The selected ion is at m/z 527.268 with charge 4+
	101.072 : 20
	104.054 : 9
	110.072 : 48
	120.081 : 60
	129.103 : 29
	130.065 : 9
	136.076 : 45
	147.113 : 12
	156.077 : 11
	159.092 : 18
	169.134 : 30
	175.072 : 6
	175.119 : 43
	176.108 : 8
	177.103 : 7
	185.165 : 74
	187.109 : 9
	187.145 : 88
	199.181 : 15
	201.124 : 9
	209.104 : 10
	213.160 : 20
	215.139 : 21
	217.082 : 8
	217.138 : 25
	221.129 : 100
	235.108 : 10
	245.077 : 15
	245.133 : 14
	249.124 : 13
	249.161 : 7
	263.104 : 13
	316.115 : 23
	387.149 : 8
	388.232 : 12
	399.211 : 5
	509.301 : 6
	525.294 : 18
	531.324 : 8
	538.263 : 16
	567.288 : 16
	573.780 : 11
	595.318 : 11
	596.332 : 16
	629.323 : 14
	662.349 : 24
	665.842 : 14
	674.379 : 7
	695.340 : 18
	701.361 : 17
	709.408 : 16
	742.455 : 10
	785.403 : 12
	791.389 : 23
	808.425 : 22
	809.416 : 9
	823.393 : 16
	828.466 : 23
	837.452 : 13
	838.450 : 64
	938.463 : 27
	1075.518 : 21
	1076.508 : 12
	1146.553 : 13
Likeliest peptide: LVTFDEAALAHFEHHNVR
Match probability: 99%
Modified residues: none; Monoisotopic mass: 2105.0443 Da; Intensity explained: 37%; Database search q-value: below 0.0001; Protein: methylisocitrate lyase (NCU02481, Q7SG83); Residues: 383-400; Observed mass: 2105.043 Da; Order not shown by the fragments: L1-V2, T3-F4, D5-E6, A8-L9, N16-V17
Explained peaks:
y1 175.119
y3 388.232
y4 525.294
y5 662.349
y6 791.389
y7 938.463
y8 1075.518
y8^2+ 538.263
y9 1146.553
y9^2+ 573.780
y11^2+ 665.842
y12^2+ 701.361
y14^2+ 823.393
b2 213.160
a2 185.165
internal-DEA 316.115
internal-DEAA 387.149
H immonium 110.072
F immonium 120.081

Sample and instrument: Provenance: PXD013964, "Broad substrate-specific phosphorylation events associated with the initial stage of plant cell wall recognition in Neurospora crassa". This one is from Neurospora crassa. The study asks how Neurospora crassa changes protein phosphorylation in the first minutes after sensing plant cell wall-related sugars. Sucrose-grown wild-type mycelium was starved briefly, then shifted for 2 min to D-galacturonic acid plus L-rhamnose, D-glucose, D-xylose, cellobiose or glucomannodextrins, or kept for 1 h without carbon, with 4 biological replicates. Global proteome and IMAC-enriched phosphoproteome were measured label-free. Sample conditions: strain: FGSC 2489; genotype: wild type; medium: Vogel's salts, pre-grown on 2% sucrose; treatment: D-xylose; dose: 2 mM; time: 2 minute. Enzymatic digestion was performed using trypsin. These spectra were measured on Q Exactive.